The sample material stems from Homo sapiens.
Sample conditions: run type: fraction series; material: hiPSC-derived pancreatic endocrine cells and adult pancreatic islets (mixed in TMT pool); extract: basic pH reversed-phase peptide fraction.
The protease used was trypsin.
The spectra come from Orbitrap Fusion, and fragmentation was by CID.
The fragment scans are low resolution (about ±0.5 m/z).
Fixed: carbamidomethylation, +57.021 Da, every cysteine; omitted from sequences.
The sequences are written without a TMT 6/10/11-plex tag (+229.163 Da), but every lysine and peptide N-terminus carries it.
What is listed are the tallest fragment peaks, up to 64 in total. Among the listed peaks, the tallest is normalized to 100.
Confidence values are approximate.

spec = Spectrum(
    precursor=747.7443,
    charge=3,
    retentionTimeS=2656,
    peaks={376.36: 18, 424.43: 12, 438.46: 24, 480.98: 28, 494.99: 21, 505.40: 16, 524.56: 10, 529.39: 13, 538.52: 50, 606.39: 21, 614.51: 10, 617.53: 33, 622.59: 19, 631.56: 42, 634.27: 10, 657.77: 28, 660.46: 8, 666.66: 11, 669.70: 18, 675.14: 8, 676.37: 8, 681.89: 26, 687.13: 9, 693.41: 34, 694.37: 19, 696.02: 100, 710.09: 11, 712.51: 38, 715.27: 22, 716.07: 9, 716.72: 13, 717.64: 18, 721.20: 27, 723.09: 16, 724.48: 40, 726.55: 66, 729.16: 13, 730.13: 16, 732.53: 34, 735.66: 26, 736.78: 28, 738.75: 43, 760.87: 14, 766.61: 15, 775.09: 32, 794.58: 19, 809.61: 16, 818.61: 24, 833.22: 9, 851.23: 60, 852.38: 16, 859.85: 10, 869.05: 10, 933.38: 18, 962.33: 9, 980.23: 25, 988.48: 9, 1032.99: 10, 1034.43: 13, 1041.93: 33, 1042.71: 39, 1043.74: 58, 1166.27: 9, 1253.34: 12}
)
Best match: KQCISWEGTSTEK
Confidence: 99%
Chemical formula: C89[13C]12H164N21[15N]3O30S; Precursor mass error: +1.4 ppm; Cleavages seen: 9 of 12; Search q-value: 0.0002; Species: Homo sapiens; Neutral mass: 2240.211 Da; Stretches of unproven order: K1-Q2, C3-I4, S10-T11
Peak annotations: 693.41: y4; 851.23: y6; 980.23: y7; 1166.27: y8; 1253.34: y9; 715.27: b2; 988.48: b4; 538.52: b5++; 631.56: b6++; 696.02: b7++; 724.48: b8++; 775.09: b9++; 869.05: b11++; 933.38: b12++; 818.61: b10++ or y12-H2O++; 694.37: y4 isotope; 716.07: b2 isotope; 852.38: y6 isotope